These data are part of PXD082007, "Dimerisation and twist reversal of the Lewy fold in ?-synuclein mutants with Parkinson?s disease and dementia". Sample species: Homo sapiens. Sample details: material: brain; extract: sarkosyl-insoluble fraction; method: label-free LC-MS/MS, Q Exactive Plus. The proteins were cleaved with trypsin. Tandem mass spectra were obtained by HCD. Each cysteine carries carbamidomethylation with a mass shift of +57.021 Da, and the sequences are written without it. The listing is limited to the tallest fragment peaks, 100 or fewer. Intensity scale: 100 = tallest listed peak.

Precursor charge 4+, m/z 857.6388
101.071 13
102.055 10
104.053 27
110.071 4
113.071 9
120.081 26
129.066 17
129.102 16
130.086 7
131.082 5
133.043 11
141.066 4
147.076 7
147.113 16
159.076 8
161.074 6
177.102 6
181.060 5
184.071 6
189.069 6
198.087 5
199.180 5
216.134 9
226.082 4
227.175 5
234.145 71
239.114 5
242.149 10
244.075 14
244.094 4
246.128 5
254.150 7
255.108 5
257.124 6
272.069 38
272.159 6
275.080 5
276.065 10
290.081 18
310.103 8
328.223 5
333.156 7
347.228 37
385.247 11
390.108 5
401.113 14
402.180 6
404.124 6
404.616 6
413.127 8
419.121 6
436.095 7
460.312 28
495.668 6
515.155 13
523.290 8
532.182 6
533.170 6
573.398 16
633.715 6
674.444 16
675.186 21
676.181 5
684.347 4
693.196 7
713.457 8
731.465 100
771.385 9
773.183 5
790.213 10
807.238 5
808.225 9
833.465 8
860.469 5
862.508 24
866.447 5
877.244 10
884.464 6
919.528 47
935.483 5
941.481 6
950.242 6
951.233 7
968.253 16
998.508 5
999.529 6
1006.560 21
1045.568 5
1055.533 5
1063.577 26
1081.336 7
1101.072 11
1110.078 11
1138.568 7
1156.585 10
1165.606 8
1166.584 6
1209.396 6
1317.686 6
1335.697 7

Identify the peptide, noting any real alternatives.
ECENCDCLQGFQLTHSLGGGTGSGMGTLLISK 99%

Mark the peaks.
101.071 = Q immonium; 102.055 = a1; 104.053 = M immonium; 110.071 = H immonium; 120.081 = F immonium; 129.102 = y1-H2O; 130.086 = y1-NH3; 131.082 = int GT-CO; 133.043 = C(cam) immonium; 141.066 = int GT-H2O; 147.113 = y1; 159.076 = int GT; 161.074 = int GM-CO; 189.069 = int GM; 199.180 = int LL-CO; 216.134 = y2-H2O; 226.082 = int EN-H2O; 227.175 = int LL; 234.145 = y2; 239.114 = int TH; 242.149 = int LQ; 244.094 = int EN; 254.150 = int GTL-H2O; 272.069 = b2-H2O; 272.159 = int GTL; 275.080 = int NC; 276.065 = int CD; 290.081 = b2; 328.223 = int TLL; 333.156 = int QGF; 347.228 = y3; 385.247 = int GTLL; 390.108 = int NCD; 401.113 = b3-H2O; 402.180 = int CLQ; 404.124 = int CEN; 419.121 = b3; 436.095 = int CDC; 460.312 = y4; 515.155 = b4-H2O; 523.290 = y11-H2O 2+; 533.170 = b4; 573.398 = y5; 674.444 = y6; 675.186 = b5-H2O; 693.196 = b5; 713.457 = y7-H2O; 731.465 = y7; 790.213 = b6-H2O; 808.225 = b6; 862.508 = y8; 919.528 = y9; 935.483 = y20-NH3 2+; 950.242 = b7-H2O; 951.233 = b7-NH3; 968.253 = b7; 1006.560 = y10; 1045.568 = y11-H2O; 1063.577 = y11; 1081.336 = b8; 1101.072 = y23-H2O 2+; 1110.078 = y23 2+; 1209.396 = b9; 1317.686 = y15-H2O; 1335.697 = y15

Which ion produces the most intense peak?
The ion y7 gives the peak at m/z 731.465; it corresponds to the last 7 residues (GTLLISK), charge 1+.

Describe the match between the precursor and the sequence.
From the calculated m/z, 857.6401, an error of -1.5 ppm follows.

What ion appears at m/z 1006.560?
m/z: 1006.560 | Ion: y10 | Description: the last 10 residues (SGMGTLLISK), charge 1+